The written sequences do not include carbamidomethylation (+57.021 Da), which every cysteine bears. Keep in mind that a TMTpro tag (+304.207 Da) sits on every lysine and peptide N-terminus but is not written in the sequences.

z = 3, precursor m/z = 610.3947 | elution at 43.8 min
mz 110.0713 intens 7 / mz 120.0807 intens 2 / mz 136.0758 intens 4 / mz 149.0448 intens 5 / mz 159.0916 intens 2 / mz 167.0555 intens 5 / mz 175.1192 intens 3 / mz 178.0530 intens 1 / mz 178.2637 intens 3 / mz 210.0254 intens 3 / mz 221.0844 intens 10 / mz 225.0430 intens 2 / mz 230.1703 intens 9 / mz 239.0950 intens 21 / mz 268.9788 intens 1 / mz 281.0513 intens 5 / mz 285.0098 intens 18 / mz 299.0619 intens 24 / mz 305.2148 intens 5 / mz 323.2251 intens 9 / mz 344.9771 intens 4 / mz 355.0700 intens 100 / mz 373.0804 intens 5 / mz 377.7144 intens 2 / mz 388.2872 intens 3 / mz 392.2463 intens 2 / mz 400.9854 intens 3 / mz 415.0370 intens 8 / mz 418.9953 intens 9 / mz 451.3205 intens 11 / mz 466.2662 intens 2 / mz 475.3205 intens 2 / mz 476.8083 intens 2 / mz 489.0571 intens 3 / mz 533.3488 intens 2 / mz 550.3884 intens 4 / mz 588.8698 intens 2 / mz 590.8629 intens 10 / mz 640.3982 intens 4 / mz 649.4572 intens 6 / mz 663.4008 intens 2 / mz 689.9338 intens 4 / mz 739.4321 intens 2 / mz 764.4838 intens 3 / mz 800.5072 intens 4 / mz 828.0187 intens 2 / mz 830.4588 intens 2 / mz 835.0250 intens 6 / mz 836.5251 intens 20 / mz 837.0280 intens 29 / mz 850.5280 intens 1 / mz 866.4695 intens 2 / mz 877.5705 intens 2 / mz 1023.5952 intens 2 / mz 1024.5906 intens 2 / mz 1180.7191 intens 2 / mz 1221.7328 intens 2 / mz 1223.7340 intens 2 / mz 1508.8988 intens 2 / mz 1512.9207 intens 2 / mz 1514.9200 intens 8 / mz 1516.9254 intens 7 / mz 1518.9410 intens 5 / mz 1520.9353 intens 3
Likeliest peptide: SQKLDVVK
Reliability: 0.90
Calculated monoisotopic mass: 1828.1604 Da; Matched intensity: 13%; Bond coverage: 6 of 7; Taxon: Mus musculus
What each peak is:
451.3205 y(1)+
550.3884 y(2)+
649.4572 y(3)+
764.4838 y(4)+
877.5705 y(5)+
392.2463 b(1)+
476.8083 b(3)++
533.3488 b(4)++
1180.7191 b(5)+
590.8629 b(5)++
640.3982 b(6)++
689.9338 b(7)++
305.2148 cleaved tag

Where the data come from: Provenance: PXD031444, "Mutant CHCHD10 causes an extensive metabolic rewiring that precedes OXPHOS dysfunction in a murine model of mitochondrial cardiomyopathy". Sample species: Mus musculus. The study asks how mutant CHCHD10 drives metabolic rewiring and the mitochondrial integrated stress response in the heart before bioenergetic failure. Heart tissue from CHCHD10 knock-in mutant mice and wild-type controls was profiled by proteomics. Sample details: material: heart. Proteins were proteolysed with trypsin. Setup: Orbitrap Fusion Lumos, HCD.